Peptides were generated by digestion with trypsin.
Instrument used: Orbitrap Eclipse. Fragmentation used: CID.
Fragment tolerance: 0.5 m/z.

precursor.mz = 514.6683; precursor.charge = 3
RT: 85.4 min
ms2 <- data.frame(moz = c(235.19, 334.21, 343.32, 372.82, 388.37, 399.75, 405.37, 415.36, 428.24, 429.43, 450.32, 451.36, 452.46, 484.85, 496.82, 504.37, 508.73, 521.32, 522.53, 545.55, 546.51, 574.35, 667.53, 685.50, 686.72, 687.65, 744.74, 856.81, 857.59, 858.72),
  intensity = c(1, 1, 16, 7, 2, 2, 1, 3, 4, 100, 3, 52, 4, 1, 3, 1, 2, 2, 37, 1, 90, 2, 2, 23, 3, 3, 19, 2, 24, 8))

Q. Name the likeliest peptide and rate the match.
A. [TMTpro]-GLVLGIYAK[TMTpro]
Estimated probability: 99%

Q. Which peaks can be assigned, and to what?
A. 451.36: y1, 522.53: y2, 685.50: y3, 343.32: y3++, 428.24: y5++, 687.65: b4, 744.74: b5, 372.82: b5++, 857.59: b6, 429.43: b6++, 667.53: y3-H2O, 546.51: a3 or b8++, 452.46: y1 M+1, 858.72: b6 M+1